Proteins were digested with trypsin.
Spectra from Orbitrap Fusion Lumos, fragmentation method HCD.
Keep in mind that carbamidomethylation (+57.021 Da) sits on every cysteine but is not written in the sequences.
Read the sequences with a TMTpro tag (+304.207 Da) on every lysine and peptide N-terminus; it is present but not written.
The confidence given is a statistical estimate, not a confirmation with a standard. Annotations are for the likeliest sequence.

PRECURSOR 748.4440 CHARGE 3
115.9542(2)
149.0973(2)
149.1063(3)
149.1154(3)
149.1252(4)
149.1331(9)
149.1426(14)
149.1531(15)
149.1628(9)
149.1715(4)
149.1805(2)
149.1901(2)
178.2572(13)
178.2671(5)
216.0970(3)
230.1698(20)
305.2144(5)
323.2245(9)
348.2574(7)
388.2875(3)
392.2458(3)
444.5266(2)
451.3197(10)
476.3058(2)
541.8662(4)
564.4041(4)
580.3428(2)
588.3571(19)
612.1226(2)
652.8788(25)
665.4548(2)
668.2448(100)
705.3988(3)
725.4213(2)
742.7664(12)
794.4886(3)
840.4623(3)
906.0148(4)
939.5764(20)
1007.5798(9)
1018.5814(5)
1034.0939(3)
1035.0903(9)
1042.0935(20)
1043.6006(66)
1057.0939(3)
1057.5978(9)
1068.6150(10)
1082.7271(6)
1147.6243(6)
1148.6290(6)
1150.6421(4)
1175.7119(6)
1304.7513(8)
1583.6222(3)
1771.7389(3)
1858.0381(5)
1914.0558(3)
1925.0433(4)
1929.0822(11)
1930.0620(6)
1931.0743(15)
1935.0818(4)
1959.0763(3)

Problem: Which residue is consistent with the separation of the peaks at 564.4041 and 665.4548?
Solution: It works out to 101.0507, which fits threonine (T) (residue mass 101.0477).

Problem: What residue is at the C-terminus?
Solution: K, that is, lysine.

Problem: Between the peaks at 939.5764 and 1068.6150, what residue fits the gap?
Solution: The difference is 129.0386, which corresponds to glutamate (E), residue mass 129.0426.

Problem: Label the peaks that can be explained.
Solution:
- 451.3197: y1 +K
- 564.4041: y2 +L
- 665.4548: y3 +T
- 794.4886: y4 +E
- 1175.7119: y7 +PQR
- 588.3571: y7^2
- 1304.7513: y8 +E
- 652.8788: y8^2
- 392.2458: b1 +S
- 939.5764: b3 +KD
- 1068.6150: b4 +E
- 725.4213: b7^2 +PQR
- 840.4623: b9^2 +ET
- 742.7664: parent-NH3^3
- 305.2144: whole tag

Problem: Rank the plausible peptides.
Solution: SKDEPQRETLK, 0.99